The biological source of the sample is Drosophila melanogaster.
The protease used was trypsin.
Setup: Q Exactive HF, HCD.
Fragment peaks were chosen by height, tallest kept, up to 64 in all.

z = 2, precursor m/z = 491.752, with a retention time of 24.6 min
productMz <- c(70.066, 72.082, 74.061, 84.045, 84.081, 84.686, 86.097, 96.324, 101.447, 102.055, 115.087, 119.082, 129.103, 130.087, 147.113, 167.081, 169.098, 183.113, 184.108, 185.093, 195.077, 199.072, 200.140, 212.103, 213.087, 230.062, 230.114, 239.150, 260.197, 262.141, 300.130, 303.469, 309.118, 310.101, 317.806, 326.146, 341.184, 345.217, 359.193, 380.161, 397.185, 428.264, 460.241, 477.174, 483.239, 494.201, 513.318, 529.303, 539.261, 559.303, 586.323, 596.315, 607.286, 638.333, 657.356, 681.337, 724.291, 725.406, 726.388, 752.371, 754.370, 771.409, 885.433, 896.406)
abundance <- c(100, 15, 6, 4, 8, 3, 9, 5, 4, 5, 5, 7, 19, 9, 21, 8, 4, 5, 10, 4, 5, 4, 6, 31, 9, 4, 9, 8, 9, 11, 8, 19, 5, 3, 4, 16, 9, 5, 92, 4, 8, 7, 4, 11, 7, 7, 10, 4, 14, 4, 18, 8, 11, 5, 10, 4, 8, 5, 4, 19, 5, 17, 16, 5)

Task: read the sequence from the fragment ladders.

For precursor m/z 491.752 and charge 2+: neutral mass 981.489 Da.

With water plus a proton (19.018) as the starting point, the y ladder from the C-terminus reads:
y1 147.113: +128.095 = K
y2 262.141: +115.028 = D
y3 359.193: +97.052 = P
y5 529.303: +170.110 = a gap that could be A + V, or G + L/I
y6 586.323: +57.020 = G
y7 657.356: +71.033 = A
y8 771.409: +114.053 = N
y9 885.433: +114.024 = N
Intact peptide (MH+) less the final y ion: 97.06 = P

b series, N-terminal end first, starting from the mass of a proton (1.007):
b2 212.103: +211.096 = a gap that could be N + P
b3 326.146: +114.043 = N
b4 397.185: +71.039 = A

Reading, N- to C-terminus: PNNAG(170.110 Da)PDK (unresolved stretches are given as masses).

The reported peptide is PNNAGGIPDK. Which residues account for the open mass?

GI accounts for the 170.110 gap (calc. 170.106).
Peptide mass: 981.488 Da (calculated).

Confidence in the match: very strong
Matched peaks: 70.07 (imm(P)) | 84.08 (imm(K-17)) | 86.10 (imm(L/I)) | 129.10 (y1-18) | 130.09 (y1-17) | 147.11 (y1) | 184.11 (a2) | 185.09 (internal PD-28) | 195.08 (b2-17) | 212.10 (b2) | 213.09 (internal PD) | 262.14 (y2) | 300.13 (internal NNA) | 309.12 (b3-17) | 326.15 (b3) | 341.18 (y3-18) | 359.19 (y3) | 380.16 (b4-17) | 397.19 (b4) | 483.24 (precursor-17^2) | 494.20 (b6-17) | 529.30 (y5) | 586.32 (y6) | 607.29 (b7-17) | 657.36 (y7) | 754.37 (y8-17) | 771.41 (y8) | 885.43 (y9)